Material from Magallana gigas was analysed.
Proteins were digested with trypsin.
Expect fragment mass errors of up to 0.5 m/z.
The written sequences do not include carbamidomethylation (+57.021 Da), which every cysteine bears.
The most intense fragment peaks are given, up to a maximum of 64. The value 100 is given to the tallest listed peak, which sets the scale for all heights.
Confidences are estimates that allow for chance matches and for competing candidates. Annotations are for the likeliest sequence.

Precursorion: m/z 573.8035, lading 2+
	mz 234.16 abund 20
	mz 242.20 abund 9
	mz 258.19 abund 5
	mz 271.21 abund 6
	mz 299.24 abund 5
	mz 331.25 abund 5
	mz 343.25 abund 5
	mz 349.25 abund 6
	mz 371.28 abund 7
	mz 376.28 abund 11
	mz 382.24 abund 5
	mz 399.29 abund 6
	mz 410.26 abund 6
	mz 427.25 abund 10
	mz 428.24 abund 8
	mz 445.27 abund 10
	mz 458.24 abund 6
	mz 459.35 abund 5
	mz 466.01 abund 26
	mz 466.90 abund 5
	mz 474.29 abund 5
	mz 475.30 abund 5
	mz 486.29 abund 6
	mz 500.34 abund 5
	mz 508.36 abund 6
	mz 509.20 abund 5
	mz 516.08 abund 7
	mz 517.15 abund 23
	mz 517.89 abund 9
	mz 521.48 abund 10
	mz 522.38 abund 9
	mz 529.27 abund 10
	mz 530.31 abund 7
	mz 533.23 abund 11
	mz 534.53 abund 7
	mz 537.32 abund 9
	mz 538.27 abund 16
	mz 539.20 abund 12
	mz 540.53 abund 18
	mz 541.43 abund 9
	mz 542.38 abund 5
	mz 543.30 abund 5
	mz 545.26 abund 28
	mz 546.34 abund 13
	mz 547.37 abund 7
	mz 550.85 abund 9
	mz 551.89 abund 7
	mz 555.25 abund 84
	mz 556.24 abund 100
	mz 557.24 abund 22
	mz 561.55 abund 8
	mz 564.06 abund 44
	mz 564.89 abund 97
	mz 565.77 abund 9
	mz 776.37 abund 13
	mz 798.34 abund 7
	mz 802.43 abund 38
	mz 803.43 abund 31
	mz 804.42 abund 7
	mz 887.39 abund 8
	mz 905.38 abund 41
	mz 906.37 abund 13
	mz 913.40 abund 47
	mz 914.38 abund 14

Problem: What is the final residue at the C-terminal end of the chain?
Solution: K, lysine.

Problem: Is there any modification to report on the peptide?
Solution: None.

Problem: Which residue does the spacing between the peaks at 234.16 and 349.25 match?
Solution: For a gap of 115.09, the match is aspartate (D), with residue mass 115.03.

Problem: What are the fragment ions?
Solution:
m/z 234.16: y2 +SK
m/z 349.25: y3 +D
m/z 533.23: y5 +AI
m/z 776.37: y7 +NE
m/z 905.38: y8 +E
m/z 517.15: y9 2+ +K
m/z 242.20: b2 +LK
m/z 371.28: b3 +E
m/z 798.34: b7
m/z 913.40: b8 +D
m/z 887.39: y8-H2O
m/z 564.89: parent-H2O 2+
m/z 906.37: y8 iso1
m/z 914.38: b8 iso1

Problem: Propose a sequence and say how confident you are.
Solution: LKENEAIDSK
Match confidence: 99%

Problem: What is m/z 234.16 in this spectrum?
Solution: Ion: y2. m/z: 234.16. Corresponds to the last 2 residues (SK), charge 1+.

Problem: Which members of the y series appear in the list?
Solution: y2, y3, y5, y7, y8 and y9.